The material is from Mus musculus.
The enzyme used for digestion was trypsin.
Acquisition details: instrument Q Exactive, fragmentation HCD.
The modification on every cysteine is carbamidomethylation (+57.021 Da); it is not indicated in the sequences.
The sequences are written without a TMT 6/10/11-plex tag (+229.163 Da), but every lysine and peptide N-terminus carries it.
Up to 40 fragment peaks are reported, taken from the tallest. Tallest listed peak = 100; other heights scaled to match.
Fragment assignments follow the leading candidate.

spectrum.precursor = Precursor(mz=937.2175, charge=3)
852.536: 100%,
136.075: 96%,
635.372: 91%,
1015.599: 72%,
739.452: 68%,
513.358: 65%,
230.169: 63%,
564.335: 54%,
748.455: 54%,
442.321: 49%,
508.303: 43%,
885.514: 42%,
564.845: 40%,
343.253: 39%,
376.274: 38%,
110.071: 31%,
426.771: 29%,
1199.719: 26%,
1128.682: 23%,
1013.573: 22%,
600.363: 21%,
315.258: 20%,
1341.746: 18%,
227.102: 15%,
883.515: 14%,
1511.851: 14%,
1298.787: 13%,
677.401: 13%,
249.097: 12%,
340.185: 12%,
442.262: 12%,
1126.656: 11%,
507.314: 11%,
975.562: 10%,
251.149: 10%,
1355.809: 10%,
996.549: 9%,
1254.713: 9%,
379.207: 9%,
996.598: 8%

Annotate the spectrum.
y1 = 376.274 | y2 = 507.314 | y3 = 564.335 | y4 = 635.372 | y5 = 748.455 | y6 = 885.514 | y7 = 1013.573 | y8 = 1126.656 | y10 = 1254.713 | y11 = 1341.746 | y13 = 1511.851 | b1 = 343.253 | b2 = 442.321 | b3 = 513.358 | b5 = 739.452 | b6 = 852.536 | b7 = 1015.599 | b8 = 1128.682 | b9 = 1199.719 | b10 = 1298.787 | b11 = 1355.809 | y7-NH3 = 996.549 | a1 = 315.258 | PE internal = 227.102 | HL internal = 251.149 | PEL internal = 340.185 | IQH internal = 379.207 | imm H = 110.071 | imm Y = 136.075 | whole tag = 230.169

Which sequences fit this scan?
IVAPELYIAVGISGAIQHLAGMK - 0.99

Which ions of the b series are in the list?
b1, b2, b3, b5, b6, b7, b8, b9, b10 and b11.

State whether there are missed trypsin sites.
Missed sites: 0.

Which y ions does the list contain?
y1, y2, y3, y4, y5, y6, y7, y8, y10, y11 and y13.

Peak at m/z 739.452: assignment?
mz=739.452; ion=b5; description=the first 5 residues (IVAPE), charge 1+